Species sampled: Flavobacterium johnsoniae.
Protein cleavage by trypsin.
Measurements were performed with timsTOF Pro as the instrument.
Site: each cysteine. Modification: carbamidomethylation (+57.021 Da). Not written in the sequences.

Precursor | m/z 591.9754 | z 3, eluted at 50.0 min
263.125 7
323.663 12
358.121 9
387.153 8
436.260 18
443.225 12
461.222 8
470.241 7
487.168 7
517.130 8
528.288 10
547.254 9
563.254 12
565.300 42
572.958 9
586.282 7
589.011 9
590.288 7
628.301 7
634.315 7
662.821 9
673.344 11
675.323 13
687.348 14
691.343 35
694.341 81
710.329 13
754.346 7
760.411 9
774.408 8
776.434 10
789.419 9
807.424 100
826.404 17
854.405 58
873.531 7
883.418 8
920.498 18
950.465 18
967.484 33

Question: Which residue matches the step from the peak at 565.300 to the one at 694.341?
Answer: The match is glutamate (E): gap 129.041, residue mass 129.043.

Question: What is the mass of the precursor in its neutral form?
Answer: It is 1772.904 Da, since (m/z − 1.00728) × 3 gives that value.

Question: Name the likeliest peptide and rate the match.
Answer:
  GKQDYVYLLEEAFAK: 99%

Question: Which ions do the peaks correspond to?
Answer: 436.260 y4, 565.300 y5, 673.344 y11(2+), 691.343 b6, 694.341 y6, 789.419 y7-H2O, 807.424 y7, 826.404 a7, 854.405 b7, 920.498 y8, 950.465 b8-NH3, 967.484 b8